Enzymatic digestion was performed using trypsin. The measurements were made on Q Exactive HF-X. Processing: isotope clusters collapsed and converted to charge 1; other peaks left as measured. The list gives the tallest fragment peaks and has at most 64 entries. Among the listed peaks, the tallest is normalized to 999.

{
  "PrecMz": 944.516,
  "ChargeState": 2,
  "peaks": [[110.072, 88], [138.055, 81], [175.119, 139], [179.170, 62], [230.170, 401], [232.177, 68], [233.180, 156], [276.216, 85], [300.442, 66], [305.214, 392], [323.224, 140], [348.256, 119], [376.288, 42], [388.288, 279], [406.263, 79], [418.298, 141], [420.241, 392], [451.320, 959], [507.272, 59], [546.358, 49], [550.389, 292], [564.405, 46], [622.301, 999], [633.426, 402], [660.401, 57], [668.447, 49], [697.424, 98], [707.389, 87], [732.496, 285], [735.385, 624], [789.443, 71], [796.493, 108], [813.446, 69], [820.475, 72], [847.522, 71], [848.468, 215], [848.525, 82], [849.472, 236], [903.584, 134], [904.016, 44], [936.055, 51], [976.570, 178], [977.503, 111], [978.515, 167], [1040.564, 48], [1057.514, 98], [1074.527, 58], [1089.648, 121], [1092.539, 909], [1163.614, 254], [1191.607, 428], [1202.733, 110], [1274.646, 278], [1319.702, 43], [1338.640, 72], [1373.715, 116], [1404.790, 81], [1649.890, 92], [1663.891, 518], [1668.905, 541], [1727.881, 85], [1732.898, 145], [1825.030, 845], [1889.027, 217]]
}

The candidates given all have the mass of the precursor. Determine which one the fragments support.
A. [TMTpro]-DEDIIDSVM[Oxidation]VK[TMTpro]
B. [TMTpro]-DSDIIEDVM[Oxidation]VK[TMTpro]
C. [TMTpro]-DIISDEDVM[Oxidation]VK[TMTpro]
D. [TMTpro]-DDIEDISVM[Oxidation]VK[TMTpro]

B; [TMTpro]-DSDIIEDVM[Oxidation]VK[TMTpro]. Totals of matched b and y ions: 8 for A, 14 for B, 11 for C and 8 for D.

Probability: 0.99
Annotation:
intact tag: 305.214
b1: 420.241
y1: 451.320
b2: 507.272
y2: 550.389
b3: 622.301
y3-CH4SO: 633.426
y3: 697.424
a4: 707.389
y4-CH4SO: 732.496
b4: 735.385
y4: 796.493
a5: 820.475
y5-CH4SO: 847.522
b5: 848.468
y6-CH4SO: 976.570
b6: 977.503
y6: 1040.564
b7-H2O: 1074.527
y7-CH4SO: 1089.648
b7: 1092.539
a8: 1163.614
b8: 1191.607
y8-CH4SO: 1202.733
b9-CH4SO: 1274.646
b9: 1338.640
b10-CH4SO: 1373.715
y10-CH4SO: 1404.790